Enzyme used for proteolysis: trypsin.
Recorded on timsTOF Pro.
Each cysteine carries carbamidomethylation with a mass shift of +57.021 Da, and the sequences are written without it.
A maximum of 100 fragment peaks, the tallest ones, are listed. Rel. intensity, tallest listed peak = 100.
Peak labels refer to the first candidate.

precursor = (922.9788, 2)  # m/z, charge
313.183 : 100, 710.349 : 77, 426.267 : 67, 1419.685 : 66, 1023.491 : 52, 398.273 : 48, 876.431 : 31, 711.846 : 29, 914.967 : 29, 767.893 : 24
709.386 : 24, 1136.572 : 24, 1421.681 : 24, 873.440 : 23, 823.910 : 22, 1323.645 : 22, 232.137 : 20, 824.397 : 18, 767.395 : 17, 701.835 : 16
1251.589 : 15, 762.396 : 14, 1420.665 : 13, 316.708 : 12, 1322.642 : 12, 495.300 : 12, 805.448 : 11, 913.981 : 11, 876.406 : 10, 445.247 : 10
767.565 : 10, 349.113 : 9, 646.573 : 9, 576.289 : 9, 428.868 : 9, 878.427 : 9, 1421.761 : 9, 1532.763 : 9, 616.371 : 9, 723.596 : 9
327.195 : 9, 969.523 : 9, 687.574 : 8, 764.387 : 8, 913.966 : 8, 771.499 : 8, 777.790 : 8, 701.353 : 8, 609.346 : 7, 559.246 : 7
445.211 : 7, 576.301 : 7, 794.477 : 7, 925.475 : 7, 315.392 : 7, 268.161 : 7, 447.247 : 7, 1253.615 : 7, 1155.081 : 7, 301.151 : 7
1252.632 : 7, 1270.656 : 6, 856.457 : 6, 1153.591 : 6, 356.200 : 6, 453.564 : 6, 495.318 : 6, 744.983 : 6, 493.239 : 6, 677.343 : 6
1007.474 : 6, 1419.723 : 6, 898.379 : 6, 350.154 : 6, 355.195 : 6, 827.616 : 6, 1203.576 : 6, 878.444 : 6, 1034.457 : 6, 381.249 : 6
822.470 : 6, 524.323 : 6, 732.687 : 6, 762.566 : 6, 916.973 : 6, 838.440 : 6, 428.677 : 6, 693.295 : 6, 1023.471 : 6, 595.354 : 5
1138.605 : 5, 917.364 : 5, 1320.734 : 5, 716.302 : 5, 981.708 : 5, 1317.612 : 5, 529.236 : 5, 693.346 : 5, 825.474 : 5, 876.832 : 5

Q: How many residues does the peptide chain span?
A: Length: 17 residues.

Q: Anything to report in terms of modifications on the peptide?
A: Modifications to report: none.

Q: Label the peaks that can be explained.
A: [(232.137, "y2 +GR"), (445.247, "y4 +NV"), (576.289, "y5 +M"), (762.396, "y7 +SV"), (876.431, "y8 +N"), (1023.491, "y9 +F"), (1136.572, "y10 +L"), (1251.589, "y11 +D"), (1322.642, "y12 +A"), (1419.723, "y13 +P"), (710.349, "y13^2"), (1532.763, "y14 +L"), (823.910, "y15^2 +N"), (873.440, "y16^2 +V"), (313.183, "b3 +VVN"), (426.267, "b4 +L"), (709.386, "b7 +PAD"), (822.470, "b8 +L"), (969.523, "b9 +F"), (701.353, "y13-H2O^2"), (701.835, "y13-NH3^2"), (805.448, "b8-NH3"), (1153.591, "b11-NH3"), (1252.632, "b12-NH3"), (398.273, "a4"), (913.981, "p-H2O^2")]

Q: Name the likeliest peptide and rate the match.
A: VVNLPADLFNSVMNVGR [99%]